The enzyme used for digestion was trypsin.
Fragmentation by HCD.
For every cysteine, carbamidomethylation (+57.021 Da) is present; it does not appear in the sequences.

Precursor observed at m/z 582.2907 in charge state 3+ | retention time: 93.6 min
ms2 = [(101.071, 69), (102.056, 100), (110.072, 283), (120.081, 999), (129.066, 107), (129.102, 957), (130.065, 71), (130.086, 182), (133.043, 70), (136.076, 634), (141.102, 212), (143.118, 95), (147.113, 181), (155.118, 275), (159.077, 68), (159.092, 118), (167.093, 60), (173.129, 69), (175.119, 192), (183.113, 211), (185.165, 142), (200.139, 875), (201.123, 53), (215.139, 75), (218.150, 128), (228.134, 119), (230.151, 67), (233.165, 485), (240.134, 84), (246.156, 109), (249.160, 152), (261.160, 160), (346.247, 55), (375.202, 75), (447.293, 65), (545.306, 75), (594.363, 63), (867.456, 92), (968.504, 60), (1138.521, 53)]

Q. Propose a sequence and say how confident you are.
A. NIFIECTGTDFTKAK [99%]

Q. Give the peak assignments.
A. 102.056 -> E immonium | 120.081 -> F immonium | 129.102 -> y1-18 | 130.086 -> y1-17 | 133.043 -> C(cam) immonium | 147.113 -> y1 | 200.139 -> a2 | 201.123 -> y2-17 | 218.150 -> y2 | 228.134 -> b2 | 346.247 -> y3 | 375.202 -> b3 | 447.293 -> y4 | 594.363 -> y5 | 867.456 -> y8 | 968.504 -> y9